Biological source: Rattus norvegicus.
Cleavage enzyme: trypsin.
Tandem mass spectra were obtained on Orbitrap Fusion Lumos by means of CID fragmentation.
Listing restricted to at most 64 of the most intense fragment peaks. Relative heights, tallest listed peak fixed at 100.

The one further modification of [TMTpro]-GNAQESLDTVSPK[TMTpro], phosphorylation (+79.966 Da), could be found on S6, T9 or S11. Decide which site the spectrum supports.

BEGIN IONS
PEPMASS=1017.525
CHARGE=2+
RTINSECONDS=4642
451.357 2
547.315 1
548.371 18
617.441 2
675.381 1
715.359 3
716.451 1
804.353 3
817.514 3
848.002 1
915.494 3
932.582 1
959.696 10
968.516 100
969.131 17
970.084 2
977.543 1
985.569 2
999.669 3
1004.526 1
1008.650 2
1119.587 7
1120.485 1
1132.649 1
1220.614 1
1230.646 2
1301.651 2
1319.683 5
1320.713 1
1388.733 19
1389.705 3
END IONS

Compatible with y3 at 715.359, b9 at 1220.614 and b10 at 1319.683: S11. Not compatible: T9. The ion evidence from y5 at 915.494, b8 at 1119.587 and b10 at 1319.683 matches a modified S11 and not a modification on S6. The site is S11: [TMTpro]-GNAQESLDTVS[Phospho]PK[TMTpro].

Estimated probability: 0.99
Interpreted peaks: b3 = 547.315, y2 = 548.371, b4 = 675.381, y3 = 715.359, y4-98 = 716.451, y5-98 = 817.514, y5 = 915.494, prec-98^2+ = 968.516, b7 = 1004.526, b8 = 1119.587, y8-98 = 1132.649, b9 = 1220.614, y8 = 1230.646, b10-18 = 1301.651, b10 = 1319.683, b11-98 = 1388.733, y10-98 = 1389.705